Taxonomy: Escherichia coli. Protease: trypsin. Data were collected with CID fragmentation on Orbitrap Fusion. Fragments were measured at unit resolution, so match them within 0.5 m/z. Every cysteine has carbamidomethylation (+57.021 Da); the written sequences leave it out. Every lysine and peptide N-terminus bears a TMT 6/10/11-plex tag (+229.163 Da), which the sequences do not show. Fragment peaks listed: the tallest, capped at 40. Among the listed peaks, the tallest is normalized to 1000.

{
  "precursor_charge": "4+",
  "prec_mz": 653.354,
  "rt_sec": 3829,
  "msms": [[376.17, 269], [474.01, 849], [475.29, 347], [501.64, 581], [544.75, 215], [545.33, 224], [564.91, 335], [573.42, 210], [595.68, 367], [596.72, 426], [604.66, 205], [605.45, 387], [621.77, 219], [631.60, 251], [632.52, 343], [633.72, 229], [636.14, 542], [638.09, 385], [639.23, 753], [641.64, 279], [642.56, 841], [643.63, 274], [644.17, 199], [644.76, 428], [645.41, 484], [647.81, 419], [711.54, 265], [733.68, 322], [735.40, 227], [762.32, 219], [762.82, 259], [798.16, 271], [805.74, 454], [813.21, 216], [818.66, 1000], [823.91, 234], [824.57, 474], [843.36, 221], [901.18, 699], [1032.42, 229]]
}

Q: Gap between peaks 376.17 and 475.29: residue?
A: The gap equals 99.12 and corresponds to valine (V), which has a residue mass of 99.07.

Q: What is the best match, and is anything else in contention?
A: AEGGTGDAISGFEGSVPNPYVK [90%]

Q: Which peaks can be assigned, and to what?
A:
* 376.17 = y1
* 475.29 = y2
* 735.40 = y4
* 474.01 = y6++
* 733.68 = y11++
* 762.32 = y12++
* 805.74 = y13++
* 645.41 = b5
* 544.75 = b10++
* 573.42 = b11++
* 711.54 = b13++
* 823.91 = b16-H2O++
* 638.09 = y3 or b12-H2O++